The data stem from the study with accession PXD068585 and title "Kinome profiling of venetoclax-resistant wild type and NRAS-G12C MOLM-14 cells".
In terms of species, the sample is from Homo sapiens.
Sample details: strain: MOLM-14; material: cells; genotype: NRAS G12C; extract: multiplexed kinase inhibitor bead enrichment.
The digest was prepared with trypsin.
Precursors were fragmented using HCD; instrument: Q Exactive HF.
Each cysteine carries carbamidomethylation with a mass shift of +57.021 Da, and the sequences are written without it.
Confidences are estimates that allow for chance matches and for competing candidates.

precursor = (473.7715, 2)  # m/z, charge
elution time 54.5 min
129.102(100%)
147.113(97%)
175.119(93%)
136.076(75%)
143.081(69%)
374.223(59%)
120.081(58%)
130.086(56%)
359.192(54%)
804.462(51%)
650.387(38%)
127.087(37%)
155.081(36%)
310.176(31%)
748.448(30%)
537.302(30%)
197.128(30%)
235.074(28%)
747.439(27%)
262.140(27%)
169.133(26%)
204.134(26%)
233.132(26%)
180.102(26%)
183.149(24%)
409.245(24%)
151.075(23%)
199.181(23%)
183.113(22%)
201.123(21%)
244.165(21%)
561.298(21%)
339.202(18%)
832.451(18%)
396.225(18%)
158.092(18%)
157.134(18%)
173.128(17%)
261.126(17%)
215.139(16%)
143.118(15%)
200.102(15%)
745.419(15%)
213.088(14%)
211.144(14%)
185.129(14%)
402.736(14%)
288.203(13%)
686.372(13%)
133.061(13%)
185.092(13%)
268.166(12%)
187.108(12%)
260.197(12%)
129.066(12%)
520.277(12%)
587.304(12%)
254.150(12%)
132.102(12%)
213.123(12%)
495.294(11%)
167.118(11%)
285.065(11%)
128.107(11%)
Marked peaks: 147.113 is y1 | 310.176 is y2 | 409.245 is y3 | 537.302 is y4 | 650.387 is y5 | 747.439 is y6 | 374.223 is y6++ | 804.462 is y7 | 402.736 is y7++ | 143.081 is b2 | 200.102 is b3 | 129.102 is y1-H2O | 130.086 is y1-NH3 | 520.277 is y4-NH3 | 268.166 is internal GPL | 339.202 is internal PLQ | 396.225 is internal GPLQ | 136.076 is imm Y
Candidate: AAGPLQVYK
Match confidence: near certain, 99%
Lower-ranked matches: n/a
Modified residues: none
Chemical formula: C44H71N11O12
Precursor mass error: +0.1 ppm
Explained intensity: 43%
Cleavages seen: 7 of 8
Source protein: Peroxisomal targeting signal 2 receptor (PEX7, O00628)
Location: 100-108
Observed mass: 945.528 Da
Stretches of unproven order: none